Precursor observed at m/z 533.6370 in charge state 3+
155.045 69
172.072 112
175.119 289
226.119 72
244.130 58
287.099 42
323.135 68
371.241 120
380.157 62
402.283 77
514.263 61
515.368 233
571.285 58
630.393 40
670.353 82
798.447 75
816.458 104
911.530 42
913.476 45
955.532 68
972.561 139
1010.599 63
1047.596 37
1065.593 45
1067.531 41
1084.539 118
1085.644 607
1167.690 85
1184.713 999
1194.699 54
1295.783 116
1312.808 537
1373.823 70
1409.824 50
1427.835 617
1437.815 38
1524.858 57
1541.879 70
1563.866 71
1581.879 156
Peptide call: GNDKVIREGDIVKR (firm, 99%)
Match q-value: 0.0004
From protein: ATP synthase subunit alpha, mitochondrial (atp-1, Q9XXK1)
Measured neutral mass: 1597.889 Da
Termini: one end was not made by the enzyme
Order not fixed by the main ion series: E8-G9, V12-K13
Identified fragments: 155.05 -> b2-NH3; 172.07 -> b2; 175.12 -> y1; 244.13 -> int DK; 287.10 -> b3; 402.28 -> y3; 514.26 -> b5; 515.37 -> y4; 630.39 -> y5; 798.45 -> y7-H2O; 816.46 -> y7; 955.53 -> y8-NH3; 972.56 -> y8; 1084.54 -> b10; 1085.64 -> y9; 1167.69 -> y10-NH3; 1184.71 -> y10; 1295.78 -> y11-NH3; 1312.81 -> y11; 1409.82 -> y12-H2O; 1427.84 -> y12; 1524.86 -> y13-NH3; 1541.88 -> y13

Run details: The sample was sourced from Caenorhabditis elegans. Conditions of this sample: strain: syp-4::ha(ie29); gfp::cosa-1(meIs8); genotype: HA-tagged SYP-4, GFP-tagged COSA-1; material: meiotic nuclei from germline; time: young adult (48 hours after L1); medium: peptone-enriched nematode growth medium with E. coli OP50; treatment: bait: anti-HA antibody (SYP-4::HA); extract: anti-HA immunoprecipitation, in-gel digestion. The sample was digested using chymotrypsin.